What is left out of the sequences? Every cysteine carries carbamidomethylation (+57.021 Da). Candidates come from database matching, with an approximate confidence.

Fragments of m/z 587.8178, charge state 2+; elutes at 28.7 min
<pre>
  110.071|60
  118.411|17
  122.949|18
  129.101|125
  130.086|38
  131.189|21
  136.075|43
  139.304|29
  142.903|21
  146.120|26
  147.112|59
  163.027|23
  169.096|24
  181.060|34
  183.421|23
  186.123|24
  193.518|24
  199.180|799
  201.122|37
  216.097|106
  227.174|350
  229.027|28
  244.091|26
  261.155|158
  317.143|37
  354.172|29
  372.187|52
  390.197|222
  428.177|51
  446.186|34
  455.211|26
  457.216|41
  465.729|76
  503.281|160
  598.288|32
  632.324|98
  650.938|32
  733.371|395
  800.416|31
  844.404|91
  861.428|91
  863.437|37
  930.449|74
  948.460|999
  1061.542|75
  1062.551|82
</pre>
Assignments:
129.101	y1-H2O+
130.086	y1-NH3+
147.112	y1+
186.123	y2-H2O+
199.180	a2+
201.122	internal LS
216.097	internal SQ
227.174	b2+
244.091	internal EGG
261.155	y3+
317.143	internal SQT
372.187	y4-H2O+
390.197	y4+
446.186	internal SQTE
465.729	y9-H2O++
503.281	y5+
632.324	y6+
733.371	y7+
844.404	y8-NH3+
861.428	y8+
930.449	y9-H2O+
948.460	y9+
1061.542	y10+
1062.551	y10+ 13C
Potential peptides:
  LLSQTEIEGGK (prob. 0.99)
Mods: none
Calculated monoisotopic mass: 1173.6241 Da
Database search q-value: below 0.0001
Species: Flavobacterium johnsoniae
Measured neutral mass: 1173.621 Da
Order not shown by the fragments: none

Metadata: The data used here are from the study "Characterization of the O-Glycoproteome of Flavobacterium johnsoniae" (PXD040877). The biological source of the sample is Flavobacterium johnsoniae UW101. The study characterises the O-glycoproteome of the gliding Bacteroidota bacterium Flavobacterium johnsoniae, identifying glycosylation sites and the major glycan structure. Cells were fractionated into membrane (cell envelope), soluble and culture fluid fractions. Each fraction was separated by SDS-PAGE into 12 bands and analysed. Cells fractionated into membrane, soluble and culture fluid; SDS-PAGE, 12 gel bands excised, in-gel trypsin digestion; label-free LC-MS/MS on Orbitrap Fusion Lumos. Sample conditions: strain: UW101; extract: SDS-PAGE gel bands, trypsin digest. Cleavage enzyme: trypsin. The data come from Orbitrap Fusion Lumos.